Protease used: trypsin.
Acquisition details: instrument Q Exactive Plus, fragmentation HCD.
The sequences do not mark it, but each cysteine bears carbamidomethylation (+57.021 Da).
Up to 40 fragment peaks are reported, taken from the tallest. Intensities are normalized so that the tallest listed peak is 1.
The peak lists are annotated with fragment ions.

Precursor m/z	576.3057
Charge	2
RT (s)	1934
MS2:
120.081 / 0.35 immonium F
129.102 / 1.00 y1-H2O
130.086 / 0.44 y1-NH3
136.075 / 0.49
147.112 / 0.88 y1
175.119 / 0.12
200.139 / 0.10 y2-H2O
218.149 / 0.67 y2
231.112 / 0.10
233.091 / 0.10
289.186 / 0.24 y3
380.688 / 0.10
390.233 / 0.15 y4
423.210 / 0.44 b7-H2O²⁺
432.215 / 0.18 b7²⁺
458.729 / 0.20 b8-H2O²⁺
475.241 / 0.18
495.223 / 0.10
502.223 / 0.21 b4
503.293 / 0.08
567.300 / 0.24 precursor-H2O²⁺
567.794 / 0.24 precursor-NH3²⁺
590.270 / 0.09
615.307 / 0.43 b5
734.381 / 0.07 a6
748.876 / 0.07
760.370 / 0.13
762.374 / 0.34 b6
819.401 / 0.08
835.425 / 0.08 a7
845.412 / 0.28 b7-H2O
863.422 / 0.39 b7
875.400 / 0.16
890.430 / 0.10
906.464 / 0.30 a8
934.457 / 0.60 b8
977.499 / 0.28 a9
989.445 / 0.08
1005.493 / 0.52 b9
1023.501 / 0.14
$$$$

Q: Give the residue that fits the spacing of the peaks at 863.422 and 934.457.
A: That is a gap of 71.035, so it matches alanine (A) (residue mass 71.037).

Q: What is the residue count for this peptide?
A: Length: 10 residues.

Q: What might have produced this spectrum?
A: RSEEIFTAAK (0.99)

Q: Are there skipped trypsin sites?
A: The number of missed sites is 1: after R1.